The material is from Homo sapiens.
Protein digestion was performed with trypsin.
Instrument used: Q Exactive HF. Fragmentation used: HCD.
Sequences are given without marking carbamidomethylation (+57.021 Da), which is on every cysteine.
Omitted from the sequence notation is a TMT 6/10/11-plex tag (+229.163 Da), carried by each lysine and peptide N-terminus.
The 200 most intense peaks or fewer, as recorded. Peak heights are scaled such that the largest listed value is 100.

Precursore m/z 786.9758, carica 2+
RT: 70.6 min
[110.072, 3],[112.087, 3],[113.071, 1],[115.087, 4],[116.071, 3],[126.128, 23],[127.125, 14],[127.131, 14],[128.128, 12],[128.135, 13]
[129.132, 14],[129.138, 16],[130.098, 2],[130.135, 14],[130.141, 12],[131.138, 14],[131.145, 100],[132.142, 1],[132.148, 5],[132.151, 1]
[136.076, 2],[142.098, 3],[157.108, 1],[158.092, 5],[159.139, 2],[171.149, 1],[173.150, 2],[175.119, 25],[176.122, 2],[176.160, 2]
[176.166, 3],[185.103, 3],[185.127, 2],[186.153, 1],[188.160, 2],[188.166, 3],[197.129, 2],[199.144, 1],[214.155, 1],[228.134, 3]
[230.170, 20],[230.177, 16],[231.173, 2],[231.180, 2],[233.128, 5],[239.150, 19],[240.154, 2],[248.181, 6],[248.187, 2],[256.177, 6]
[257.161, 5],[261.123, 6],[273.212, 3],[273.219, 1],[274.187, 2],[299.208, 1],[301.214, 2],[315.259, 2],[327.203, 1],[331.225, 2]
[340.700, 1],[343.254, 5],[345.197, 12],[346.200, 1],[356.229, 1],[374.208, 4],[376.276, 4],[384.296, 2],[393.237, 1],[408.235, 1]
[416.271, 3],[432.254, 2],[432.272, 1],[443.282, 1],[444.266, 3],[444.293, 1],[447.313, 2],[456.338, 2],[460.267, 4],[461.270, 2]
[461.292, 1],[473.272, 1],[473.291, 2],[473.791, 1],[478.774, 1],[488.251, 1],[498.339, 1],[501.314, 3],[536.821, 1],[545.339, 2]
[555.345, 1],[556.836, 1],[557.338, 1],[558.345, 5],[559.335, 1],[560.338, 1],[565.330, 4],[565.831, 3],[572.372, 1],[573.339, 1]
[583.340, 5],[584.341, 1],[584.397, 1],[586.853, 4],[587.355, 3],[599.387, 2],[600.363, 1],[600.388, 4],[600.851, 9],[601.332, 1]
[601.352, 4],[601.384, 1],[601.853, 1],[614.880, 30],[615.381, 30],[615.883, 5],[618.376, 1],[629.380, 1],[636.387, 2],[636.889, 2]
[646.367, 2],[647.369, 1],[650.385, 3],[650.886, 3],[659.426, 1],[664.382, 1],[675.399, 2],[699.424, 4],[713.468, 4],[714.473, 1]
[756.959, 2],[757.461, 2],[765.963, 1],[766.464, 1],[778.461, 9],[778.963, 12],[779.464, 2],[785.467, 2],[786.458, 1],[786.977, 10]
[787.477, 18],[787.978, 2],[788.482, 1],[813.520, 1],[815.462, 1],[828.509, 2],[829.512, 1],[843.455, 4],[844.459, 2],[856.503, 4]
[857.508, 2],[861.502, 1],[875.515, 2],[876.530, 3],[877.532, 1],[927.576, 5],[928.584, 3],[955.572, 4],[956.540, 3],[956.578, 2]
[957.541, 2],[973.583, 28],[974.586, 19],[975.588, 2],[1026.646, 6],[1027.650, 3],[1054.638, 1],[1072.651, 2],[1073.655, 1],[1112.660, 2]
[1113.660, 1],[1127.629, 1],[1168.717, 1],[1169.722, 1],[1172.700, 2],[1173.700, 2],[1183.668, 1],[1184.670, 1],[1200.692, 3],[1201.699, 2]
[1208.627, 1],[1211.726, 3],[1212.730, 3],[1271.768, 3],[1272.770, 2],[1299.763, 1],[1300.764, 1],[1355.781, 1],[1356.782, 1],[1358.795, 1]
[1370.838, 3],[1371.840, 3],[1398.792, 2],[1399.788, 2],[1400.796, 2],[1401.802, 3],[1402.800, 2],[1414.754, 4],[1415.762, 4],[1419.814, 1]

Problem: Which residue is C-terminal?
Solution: R, that is, arginine.

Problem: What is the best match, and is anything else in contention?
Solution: DVRPYIVGAVVR
Est. probability: 99%
Other possibilities: -

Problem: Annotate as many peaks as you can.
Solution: 112.087 -> R-NH3 immonium, 126.128 -> reporter ion, 127.125 -> reporter ion, 127.131 -> reporter ion, 128.128 -> reporter ion, 128.135 -> reporter ion, 129.132 -> reporter ion, 129.138 -> reporter ion, 130.135 -> reporter ion, 130.141 -> reporter ion, 131.138 -> reporter ion, 131.145 -> reporter ion, 132.142 -> reporter ion iso1, 132.148 -> reporter ion iso1, 136.076 -> Y immonium, 157.108 -> y1-H2O, 158.092 -> y1-NH3, 171.149 -> int. VV-CO, 175.119 -> y1, 176.122 -> y1 iso1, 199.144 -> int. VV, 228.134 -> int. VGA, 230.170 -> intact tag, 231.173 -> intact tag iso1, 233.128 -> int. PY-CO, 256.177 -> y2-H2O, 257.161 -> y2-NH3, 261.123 -> int. PY, 274.187 -> y2, 327.203 -> int. VGAV, 345.197 -> b1, 346.200 -> b1 iso1, 356.229 -> y3-NH3, 374.208 -> int. PYI, 416.271 -> a2, 444.266 -> b2, 444.293 -> y4, 478.774 -> b6-NH3 2+, 501.314 -> y5, 536.821 -> b7 2+, 556.836 -> y10-NH3 2+, 557.338 -> y10-NH3 2+ iso1, 565.330 -> b8 2+, 565.831 -> b8 2+ iso1, 572.372 -> a3, 583.340 -> b3-NH3, 584.341 -> b3-NH3 iso1, 600.363 -> b3, 600.388 -> y6, 600.851 -> b9 2+, 601.332 -> int. PYIVGA, 601.352 -> b9 2+ iso1, 601.853 -> b9 2+ iso2, 614.880 -> y11 2+, 615.381 -> y11 2+ iso1, 615.883 -> y11 2+ iso2, 650.385 -> b10 2+, 650.886 -> b10 2+ iso1, 713.468 -> y7, 714.473 -> y7 iso1, 778.461 -> precursor-NH3 2+, 778.963 -> precursor-NH3 2+ iso1, 779.464 -> precursor-NH3 2+ iso2, 786.977 -> precursor 2+, 787.477 -> precursor 2+ iso1, 787.978 -> precursor 2+ iso2, 788.482 -> precursor 2+ iso3, 843.455 -> b5-NH3, 844.459 -> b5-NH3 iso1, 876.530 -> y8, 877.532 -> y8 iso1, 956.540 -> b6-NH3, 957.541 -> b6-NH3 iso1, 1112.660 -> y10-NH3, 1113.660 -> y10-NH3 iso1, 1172.700 -> a9, 1173.700 -> a9 iso1, 1183.668 -> b9-NH3, 1184.670 -> b9-NH3 iso1, 1200.692 -> b9, 1201.699 -> b9 iso1, 1211.726 -> y11-NH3, 1212.730 -> y11-NH3 iso1, 1271.768 -> a10, 1272.770 -> a10 iso1, 1299.763 -> b10, 1300.764 -> b10 iso1